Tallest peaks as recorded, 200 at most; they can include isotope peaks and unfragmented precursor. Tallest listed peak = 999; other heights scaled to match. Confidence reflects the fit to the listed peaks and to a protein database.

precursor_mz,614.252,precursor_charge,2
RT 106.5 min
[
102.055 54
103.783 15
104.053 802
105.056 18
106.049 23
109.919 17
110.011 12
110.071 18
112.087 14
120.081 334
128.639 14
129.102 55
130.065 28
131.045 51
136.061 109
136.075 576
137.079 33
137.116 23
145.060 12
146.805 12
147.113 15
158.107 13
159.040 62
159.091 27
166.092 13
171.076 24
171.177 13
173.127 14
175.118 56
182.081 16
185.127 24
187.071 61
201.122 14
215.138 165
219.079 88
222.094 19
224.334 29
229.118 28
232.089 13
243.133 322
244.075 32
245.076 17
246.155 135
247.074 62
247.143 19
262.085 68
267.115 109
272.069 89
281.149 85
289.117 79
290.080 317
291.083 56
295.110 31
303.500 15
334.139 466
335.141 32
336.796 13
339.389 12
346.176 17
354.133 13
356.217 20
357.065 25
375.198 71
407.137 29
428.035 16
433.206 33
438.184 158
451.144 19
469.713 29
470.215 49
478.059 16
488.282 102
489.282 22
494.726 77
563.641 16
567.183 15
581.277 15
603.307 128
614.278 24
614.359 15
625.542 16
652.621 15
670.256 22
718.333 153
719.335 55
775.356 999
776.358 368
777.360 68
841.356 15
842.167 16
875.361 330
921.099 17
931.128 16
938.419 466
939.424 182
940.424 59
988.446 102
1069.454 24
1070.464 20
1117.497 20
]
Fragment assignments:
- 102.06: E immonium
- 104.05: M immonium
- 105.06: M immonium M+1
- 112.09: R-NH3 immonium
- 131.05: a1
- 136.08: Y immonium
- 137.08: Y immonium M+1
- 159.04: b1
- 175.12: y1
- 201.12: internal DL-CO
- 215.14: internal LE-CO
- 229.12: internal DL
- 243.13: internal LE
- 246.16: y2
- 262.09: a2
- 267.12: internal MY-CO
- 272.07: b2-H2O
- 290.08: b2
- 291.08: b2 M+1
- 295.11: internal MY
- 375.20: y3
- 451.14: internal YGDD
- 469.71: y8^2
- 488.28: y4
- 489.28: y4 M+1
- 603.31: y5
- 718.33: y6
- 719.34: y6 M+1
- 775.36: y7
- 776.36: y7 M+1
- 777.36: y7 M+2
- 938.42: y8
- 939.42: y8 M+1
- 940.42: y8 M+2
- 1069.45: y9
- 1070.46: y9 M+1
What it could be:
1) (carb)-DMYGDDLEAR	near certain, 99%
Mods: carbamylation on the N-terminus; Molecular formula: C49H74N14O21S; Calculated mass: 1226.4874 Da; Taxon: Homo sapiens; Order not shown by the fragments: none

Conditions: organism=Homo sapiens. The sample: material: cells; strain: 143B.TK- and its rho0 derivative (mixed); method: SILAC labelling, Q Exactive; silac mix: rho0 cells versus parental 143B.TK- cells; fraction: pH 3. The proteins had been digested by trypsin. Spectra were acquired by HCD fragmentation.